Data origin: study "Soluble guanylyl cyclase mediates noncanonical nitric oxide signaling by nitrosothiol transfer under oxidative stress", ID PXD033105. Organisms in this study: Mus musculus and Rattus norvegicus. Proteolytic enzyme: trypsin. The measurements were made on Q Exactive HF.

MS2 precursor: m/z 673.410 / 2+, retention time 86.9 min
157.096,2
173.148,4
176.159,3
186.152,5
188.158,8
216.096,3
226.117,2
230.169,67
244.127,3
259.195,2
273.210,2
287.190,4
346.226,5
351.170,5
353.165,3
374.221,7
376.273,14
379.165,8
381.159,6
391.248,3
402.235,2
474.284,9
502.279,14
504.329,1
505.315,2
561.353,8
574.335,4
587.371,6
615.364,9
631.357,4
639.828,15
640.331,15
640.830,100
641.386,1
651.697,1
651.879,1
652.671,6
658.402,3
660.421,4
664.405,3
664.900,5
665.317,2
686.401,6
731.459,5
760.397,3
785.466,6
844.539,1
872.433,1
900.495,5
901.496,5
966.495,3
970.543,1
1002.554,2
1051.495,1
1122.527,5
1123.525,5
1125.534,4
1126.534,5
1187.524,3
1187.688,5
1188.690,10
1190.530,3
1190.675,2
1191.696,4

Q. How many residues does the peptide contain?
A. It contains 9 residues.

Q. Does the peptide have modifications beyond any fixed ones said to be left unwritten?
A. Yes, it has a TMT 6/10/11-plex tag on the N-terminus and a TMT 6/10/11-plex tag on K9.

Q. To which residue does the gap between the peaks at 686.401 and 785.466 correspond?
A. Between the peaks lies a gap of 99.065, matching valine (V), for which the residue mass is 99.068.

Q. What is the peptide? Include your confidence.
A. [+229.1629]-GSQLAVGQK[+229.1629] (99%)

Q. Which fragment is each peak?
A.
tag ion	230.169
a1	259.195
b1	287.190
a2	346.226
b2	374.221
y1	376.273
a3	474.284
b3	502.279
y2	504.329
y3	561.353
a4	587.371
b4	615.364
a5	658.402
y4	660.421
parent-H2O^2+	664.405
parent-NH3^2+	664.900
b5	686.401
y5	731.459
b6	785.466
y6	844.539
b8	970.543

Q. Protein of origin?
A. Antigen peptide transporter 2 (Tap2, P36372, Rattus norvegicus), residues 604 to 612; the same sequence is also encoded elsewhere (other genes: 1).

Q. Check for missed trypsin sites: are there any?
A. None present.

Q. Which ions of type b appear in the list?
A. b1, b2, b3, b4, b5, b6 and b8.